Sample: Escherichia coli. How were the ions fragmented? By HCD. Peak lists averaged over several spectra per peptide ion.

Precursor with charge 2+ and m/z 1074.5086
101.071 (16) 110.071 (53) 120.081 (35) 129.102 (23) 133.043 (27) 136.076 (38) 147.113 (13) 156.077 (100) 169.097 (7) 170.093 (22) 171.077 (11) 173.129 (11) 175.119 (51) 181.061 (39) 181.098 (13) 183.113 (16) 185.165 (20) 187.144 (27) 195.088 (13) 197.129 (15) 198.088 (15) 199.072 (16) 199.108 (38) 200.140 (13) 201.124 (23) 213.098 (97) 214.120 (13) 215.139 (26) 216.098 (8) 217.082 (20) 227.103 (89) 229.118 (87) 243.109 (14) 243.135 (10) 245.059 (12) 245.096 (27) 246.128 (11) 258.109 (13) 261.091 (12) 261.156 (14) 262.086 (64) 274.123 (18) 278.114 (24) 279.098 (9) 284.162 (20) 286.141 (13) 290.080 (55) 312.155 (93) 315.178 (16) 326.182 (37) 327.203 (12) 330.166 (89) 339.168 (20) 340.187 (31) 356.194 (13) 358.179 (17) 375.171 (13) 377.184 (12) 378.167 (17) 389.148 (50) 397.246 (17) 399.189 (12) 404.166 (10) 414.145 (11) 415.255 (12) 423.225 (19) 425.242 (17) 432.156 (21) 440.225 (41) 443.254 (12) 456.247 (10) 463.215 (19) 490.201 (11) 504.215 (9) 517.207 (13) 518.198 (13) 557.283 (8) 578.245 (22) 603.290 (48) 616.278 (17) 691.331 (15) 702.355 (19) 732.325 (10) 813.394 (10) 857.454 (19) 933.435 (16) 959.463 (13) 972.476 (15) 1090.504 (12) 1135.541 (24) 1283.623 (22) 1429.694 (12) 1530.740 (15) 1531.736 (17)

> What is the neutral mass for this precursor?
Multiplying (m/z − 1.00728) by 2 gives a neutral mass of 2147.003 Da.

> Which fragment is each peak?
156.08 (y(1)) | 213.10 (y(2)) | 312.16 (b(3)-H2O) | 330.17 (b(3)) | 229.12 (b(2)) | 110.07 (imm(H)) | 389.15 (int(MEQ)) | 440.23 (y(4)) | 136.08 (imm(Y)) | 326.18 (y(3)) | 133.04 (imm(C(cam))) | 201.12 (a(2)) | 702.36 (y(6)) | 425.24 (b(4)-H2O) | 101.07 (imm(Q)) | 517.21 (int(C(+57.02)ELN)) | 375.17 (int(TLC(+57.02))) | 195.09 (y(2)-H2O) | 327.20 (int(LNV)) | 415.26 (a(4)) | 377.18 (int(VYN)) | 1090.50 (y(9)) | 443.25 (b(4)) | 490.20 (int(DTLC(+57.02))) | 732.33 (b(6)) | 813.39 (y(7)-NH3) | 456.25 (int(ELNV)) | 504.22 (int(TLC(+57.02)E))

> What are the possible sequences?
LDTLC(+57.02)ELNVMEQVYNLGH
Posterior probability: 99%